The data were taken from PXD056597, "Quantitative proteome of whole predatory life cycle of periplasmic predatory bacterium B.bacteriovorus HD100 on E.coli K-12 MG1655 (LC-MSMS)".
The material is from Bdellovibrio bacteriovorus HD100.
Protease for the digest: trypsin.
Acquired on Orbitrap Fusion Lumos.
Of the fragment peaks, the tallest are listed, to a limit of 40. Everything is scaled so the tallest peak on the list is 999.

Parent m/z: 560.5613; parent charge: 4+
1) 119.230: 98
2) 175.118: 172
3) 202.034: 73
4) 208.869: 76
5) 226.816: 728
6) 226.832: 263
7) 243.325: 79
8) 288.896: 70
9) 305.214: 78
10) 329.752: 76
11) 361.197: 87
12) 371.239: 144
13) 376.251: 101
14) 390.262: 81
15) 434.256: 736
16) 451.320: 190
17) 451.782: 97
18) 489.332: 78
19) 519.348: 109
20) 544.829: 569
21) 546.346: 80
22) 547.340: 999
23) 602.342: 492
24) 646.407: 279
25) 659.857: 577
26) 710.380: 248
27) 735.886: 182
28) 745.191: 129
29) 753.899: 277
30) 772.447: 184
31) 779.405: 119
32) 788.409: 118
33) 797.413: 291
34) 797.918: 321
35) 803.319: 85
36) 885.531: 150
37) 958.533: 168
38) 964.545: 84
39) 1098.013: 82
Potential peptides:
* [TMTpro]-EIVSSTDDSVIVYRPVR: very strong, 99%
Modifications: a TMTpro tag on the N-terminus
Molecular formula: C92[13C]7H164N24[15N]2O32
Monoisotopic mass: 2238.2181 Da
Cleavages seen: 11 of 16
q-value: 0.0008
Protein match: Methyl-accepting chemotaxis protein (trg, Q6MJZ4)
Residues: 145-161
Taxon: Bdellovibrio bacteriovorus
Neutral mass: 2238.216 Da
Order taken from the database: S9-V10, I11-R14, P15-V16
Fragment annotation: y1 (175.12); y3 (371.24); y7^2+ (451.78); y9^2+ (544.83); y10^2+ (602.34); y11^2+ (659.86); y12^2+ (710.38); y13^2+ (753.90); y14^2+ (797.41); b1 (434.26); b2 (547.34); b3 (646.41); y6-17 (772.45); y7-17 (885.53); y14-18^2+ (788.41); a2 (519.35); intact tag (305.21); y14^2+ isotope (797.92)